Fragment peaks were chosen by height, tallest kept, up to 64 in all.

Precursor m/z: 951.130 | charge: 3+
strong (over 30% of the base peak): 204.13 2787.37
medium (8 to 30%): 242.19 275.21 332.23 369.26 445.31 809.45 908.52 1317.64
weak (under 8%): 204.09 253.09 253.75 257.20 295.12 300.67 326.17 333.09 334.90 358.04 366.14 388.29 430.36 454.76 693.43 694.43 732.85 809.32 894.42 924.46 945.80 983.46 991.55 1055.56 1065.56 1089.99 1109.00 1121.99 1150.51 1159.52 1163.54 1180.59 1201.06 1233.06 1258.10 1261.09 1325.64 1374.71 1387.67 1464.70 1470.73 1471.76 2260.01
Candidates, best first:
* LVRPEVDVM(ox)C(cam)TAFHDNEETFLK(cam)K, 30%
* LVRPEVDVM(ox)C(cam)TAFHDNEETFLKK(cam), 30%
Positional isomers that this scan does not fully resolve.
Precursor neutral mass: 2850.368 Da
Fragment matches (top candidate): 326.17 [PEV internal]; 332.23 [y(2)]; 369.26 [b(3)]; 445.31 [y(3)]; 454.76 [b(8)^2]; 693.43 [y(5)]; 694.43 [b(6)]; 732.85 [y(11)^2]; 809.45 [b(7)]; 908.52 [b(8)]; 991.55 [b(9)-64]; 1055.56 [b(9)]; 1065.56 [y(8)]; 1121.99 [b(19)-17^2]; 1163.54 [y(9)-17]; 1180.59 [y(9)]; 1233.06 [y(20)-18^2]; 1317.64 [y(10)]; 1387.67 [b(12)]; 1464.70 [y(11)]; 1470.73 [b(13)-64]; 2260.01 [b(19)]

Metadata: Species of origin: Homo sapiens. Conditions of this sample: material: cerebrospinal fluid. The proteins underwent trypsin digestion. Instrument used: Q Exactive. Fragment m/z values are singly charged equivalents where a charge could be assigned, and as recorded otherwise.